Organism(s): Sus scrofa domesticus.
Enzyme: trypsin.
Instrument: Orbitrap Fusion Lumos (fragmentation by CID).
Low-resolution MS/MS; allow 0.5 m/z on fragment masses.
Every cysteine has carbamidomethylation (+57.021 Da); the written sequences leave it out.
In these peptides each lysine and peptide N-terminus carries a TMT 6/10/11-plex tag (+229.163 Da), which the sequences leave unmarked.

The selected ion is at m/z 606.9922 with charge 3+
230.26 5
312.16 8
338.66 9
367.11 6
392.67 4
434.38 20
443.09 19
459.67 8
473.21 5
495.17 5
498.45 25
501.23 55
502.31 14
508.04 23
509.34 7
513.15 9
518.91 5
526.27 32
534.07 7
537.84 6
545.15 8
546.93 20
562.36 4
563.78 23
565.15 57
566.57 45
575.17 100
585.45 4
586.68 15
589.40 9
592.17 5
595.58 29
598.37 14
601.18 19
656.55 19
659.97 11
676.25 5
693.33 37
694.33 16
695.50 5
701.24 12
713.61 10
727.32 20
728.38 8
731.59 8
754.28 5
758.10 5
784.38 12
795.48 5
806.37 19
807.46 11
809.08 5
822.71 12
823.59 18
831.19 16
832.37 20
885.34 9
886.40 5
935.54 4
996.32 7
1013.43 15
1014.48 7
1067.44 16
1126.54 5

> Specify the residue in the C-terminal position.
R = arginine.

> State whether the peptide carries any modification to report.
No modifications to list.

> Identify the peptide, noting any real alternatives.
  DGVPEGTQLQGPVHR - firm

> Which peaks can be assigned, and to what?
{"312.16": "y2", "565.15": "y5", "693.33": "y6", "806.37": "y7", "546.93": "y10^2", "659.97": "y12^2", "501.23": "b3", "598.37": "b4", "727.32": "b5", "784.38": "b6", "885.34": "b7", "443.09": "b7^2", "1013.43": "b8", "1126.54": "b9", "563.78": "b9^2", "656.55": "b11^2", "754.28": "b13^2", "676.25": "y6-NH3", "509.34": "y9-H2O^2", "537.84": "y10-H2O^2", "434.38": "b7-H2O^2 or y12-H2O^3", "601.18": "p-H2O^3", "502.31": "b3 isotope", "694.33": "y6 isotope", "728.38": "b5 isotope", "807.46": "y7 isotope", "886.40": "b7 isotope", "1014.48": "b8 isotope"}

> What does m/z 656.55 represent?
m/z 656.55, ion b11^2, the first 11 residues (DGVPEGTQLQG), charge 2+.

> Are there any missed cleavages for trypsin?
No missed cleavages.

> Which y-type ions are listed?
y2, y5, y6, y7, y10 and y12.